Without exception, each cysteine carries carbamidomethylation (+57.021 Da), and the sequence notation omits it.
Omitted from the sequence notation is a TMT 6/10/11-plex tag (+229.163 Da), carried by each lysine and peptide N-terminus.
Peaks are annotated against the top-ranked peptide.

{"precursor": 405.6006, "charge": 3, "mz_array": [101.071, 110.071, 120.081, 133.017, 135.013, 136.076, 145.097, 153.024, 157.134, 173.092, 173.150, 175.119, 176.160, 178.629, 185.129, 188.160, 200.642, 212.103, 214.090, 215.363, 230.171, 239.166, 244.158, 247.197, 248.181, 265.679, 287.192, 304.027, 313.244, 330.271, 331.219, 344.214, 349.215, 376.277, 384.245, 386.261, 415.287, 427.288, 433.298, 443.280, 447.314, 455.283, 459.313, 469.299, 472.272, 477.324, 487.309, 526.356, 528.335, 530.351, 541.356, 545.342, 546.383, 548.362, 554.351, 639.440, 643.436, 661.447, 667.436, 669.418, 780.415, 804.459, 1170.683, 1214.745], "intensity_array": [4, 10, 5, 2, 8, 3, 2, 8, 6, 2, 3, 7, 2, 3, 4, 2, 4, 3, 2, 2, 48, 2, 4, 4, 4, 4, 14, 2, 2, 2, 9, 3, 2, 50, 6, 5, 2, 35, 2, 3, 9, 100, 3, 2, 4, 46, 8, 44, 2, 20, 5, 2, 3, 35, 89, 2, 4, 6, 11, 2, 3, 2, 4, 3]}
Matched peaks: 376.277 = y1 | 477.324 = y2 | 239.166 = y2^2+ | 548.362 = y3 | 661.447 = y4 | 287.192 = b1 | 384.245 = b2 | 455.283 = b3 | 554.351 = b4 | 667.436 = b5 | 459.313 = y2-H2O | 530.351 = y3-H2O | 265.679 = y3-H2O^2+ | 643.436 = y4-H2O | 427.288 = a3 | 526.356 = a4 | 639.440 = a5 | 145.097 = int AT-CO | 157.134 = int LA-CO | 173.092 = int AT | 185.129 = int LA | 230.171 = whole tag
Top hit: GPAVLATK
Confidence: 99%
Alternatives: nothing close
PTMs: only the fixed ones; Formula: C50[13C]8H101N11[15N]2O14; Precursor error: -0.0 ppm; Protein: Unconventional myosin-VI (MYO6, Q9UM54); Organism: Homo sapiens; Residues whose order the peaks leave open: none

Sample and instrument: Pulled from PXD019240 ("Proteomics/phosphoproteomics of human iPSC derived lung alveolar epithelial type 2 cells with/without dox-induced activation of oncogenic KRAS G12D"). Species: Homo sapiens. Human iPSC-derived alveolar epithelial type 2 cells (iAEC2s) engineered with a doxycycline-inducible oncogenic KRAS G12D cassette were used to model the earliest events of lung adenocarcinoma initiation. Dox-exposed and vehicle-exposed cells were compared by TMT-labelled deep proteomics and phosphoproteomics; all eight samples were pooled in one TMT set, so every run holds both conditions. Sample details: strain: iPSC line with NKX2-1 GFP and SFTPC tdTomato reporters; material: iPSC-derived alveolar epithelial type 2 cells; genotype: doxycycline-inducible KRAS G12D in AAVS1; extract: whole proteome; tmt mix: doxycycline vs vehicle. Digest: trypsin. Measurements were performed with Q Exactive HF-X as the instrument. Fragment peaks have been charge-reduced to 1+ wherever their charge could be determined.